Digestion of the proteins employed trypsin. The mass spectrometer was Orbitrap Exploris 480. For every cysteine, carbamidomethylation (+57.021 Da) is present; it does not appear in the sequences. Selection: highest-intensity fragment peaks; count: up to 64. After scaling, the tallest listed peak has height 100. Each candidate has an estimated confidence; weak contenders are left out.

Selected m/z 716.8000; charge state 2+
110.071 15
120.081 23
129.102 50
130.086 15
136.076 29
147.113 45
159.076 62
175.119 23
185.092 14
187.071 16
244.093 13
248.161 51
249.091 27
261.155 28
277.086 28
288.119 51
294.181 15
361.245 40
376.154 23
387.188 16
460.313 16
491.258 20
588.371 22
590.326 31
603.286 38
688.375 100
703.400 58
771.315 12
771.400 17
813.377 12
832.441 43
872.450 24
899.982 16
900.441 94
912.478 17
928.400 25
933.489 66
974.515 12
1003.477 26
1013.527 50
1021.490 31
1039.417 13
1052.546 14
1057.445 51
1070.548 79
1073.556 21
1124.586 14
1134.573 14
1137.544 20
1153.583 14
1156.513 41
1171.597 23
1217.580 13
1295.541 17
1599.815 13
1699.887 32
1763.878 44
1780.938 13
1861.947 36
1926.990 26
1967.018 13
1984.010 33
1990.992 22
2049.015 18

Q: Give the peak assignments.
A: 1057.445 y8, 129.102 y1-H2O, 147.113 y1, 1156.513 y9, 277.086 b2, 249.091 a2, 928.400 y7, 376.154 b3, 120.081 immonium F, 130.086 y1-NH3, 294.181 y2, 813.377 y6

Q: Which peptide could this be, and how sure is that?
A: M[+15.9949]EVEDDFQEFK, confident, 99%
Likely also present: TGEVVREELGM[+15.9949]TEDQVLTK (3+), giving 159.076 b2, 248.161 y2, 288.119 b3, 361.245 y3, 387.188 b4, 460.313 y4, 588.371 y5, 703.400 y6, 771.400 b7, 832.441 y7, 900.441 b8, 933.489 y8, 1013.527 b9, 1070.548 b10, 1137.544 y10, 1217.580 b11, 1763.878 y15, 2049.015 y18